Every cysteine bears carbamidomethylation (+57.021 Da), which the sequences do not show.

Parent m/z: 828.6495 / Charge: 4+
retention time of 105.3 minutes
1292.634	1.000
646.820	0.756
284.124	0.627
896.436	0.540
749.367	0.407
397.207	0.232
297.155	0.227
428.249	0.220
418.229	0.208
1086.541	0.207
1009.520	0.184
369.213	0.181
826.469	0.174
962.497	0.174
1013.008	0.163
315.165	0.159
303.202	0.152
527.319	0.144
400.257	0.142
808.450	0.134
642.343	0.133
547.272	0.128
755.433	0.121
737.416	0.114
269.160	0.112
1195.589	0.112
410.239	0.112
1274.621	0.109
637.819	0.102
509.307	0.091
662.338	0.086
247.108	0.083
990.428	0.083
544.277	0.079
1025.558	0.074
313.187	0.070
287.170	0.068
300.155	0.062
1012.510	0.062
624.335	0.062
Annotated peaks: 284.124 (int. PGE), 287.170 (a4), 297.155 (b4-H2O), 300.155 (int. DLA), 303.202 (y3), 315.165 (b4), 397.207 (int. PGEI), 400.257 (a5), 410.239 (b5-H2O), 418.229 (y4), 428.249 (b5), 509.307 (b6-H2O), 527.319 (b6), 544.277 (int. PGEIF), 547.272 (y5), 624.335 (b7-H2O), 637.819 (y12-H2O(2+)), 642.343 (b7), 646.820 (y12(2+)), 737.416 (b8-H2O), 749.367 (y7), 755.433 (b8), 808.450 (b9-H2O), 826.469 (b9), 896.436 (y8), 1009.520 (y9), 1025.558 (b11), 1195.589 (y11), 1274.621 (y12-H2O), 1292.634 (y12)
ID: AGSVIVDLAAQNGGNCEYTVPGEIFTTEN[+0.9840]GVK
Reliability: 90%
Mods: deamidation on N29; Chemical formula: C142H223N37O52S; Intensity explained: 85%; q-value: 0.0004; Precursor neutral mass: 3310.569 Da

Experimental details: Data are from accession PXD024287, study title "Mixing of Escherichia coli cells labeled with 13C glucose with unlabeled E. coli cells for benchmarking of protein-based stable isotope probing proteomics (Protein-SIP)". This one is from Escherichia coli. Sample conditions: strain: K-12; material: cell pellet; medium: M9 minimal medium with glucose. Proteolysis was carried out with trypsin. The instrument in this experiment was Q Exactive Plus; ions were fragmented by HCD.